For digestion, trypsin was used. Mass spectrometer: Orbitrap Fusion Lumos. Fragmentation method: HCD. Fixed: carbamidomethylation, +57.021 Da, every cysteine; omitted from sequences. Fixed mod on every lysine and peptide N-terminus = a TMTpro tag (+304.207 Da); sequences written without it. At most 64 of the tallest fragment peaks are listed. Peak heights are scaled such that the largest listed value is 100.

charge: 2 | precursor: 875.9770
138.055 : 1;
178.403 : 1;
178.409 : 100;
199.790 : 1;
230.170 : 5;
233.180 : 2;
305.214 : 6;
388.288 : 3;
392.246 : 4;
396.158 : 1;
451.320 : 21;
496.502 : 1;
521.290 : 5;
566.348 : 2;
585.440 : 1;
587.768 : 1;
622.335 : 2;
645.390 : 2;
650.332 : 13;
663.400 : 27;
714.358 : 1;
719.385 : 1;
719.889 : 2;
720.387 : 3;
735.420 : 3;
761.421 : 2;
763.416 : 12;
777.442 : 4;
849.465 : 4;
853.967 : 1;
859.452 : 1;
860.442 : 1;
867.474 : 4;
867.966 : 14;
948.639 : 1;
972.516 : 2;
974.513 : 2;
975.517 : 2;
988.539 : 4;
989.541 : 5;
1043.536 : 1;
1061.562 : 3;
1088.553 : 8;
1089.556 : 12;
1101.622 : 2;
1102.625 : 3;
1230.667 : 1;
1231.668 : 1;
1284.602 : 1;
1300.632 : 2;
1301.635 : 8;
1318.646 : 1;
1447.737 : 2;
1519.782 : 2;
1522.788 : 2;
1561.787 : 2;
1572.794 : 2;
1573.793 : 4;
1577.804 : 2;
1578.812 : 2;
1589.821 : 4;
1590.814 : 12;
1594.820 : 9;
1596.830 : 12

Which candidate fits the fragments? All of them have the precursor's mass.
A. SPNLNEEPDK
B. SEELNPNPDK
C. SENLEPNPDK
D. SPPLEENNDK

Option B.

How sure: firm
Fragment matches: 305.214 = tag ion | 392.246 = b1+ | 451.320 = y1+ | 521.290 = b2+ | 566.348 = y2+ | 622.335 = a3+ | 645.390 = y3-H2O+ | 650.332 = b3+ | 663.400 = y3+ | 735.420 = a4+ | 763.416 = b4+ | 777.442 = y4+ | 859.452 = b5-H2O+ | 974.513 = b6+ | 988.539 = y6+ | 989.541 = y6+ 13C | 1088.553 = b7+ | 1101.622 = y7+ | 1230.667 = y8+ | 1231.668 = y8+ 13C | 1300.632 = b9+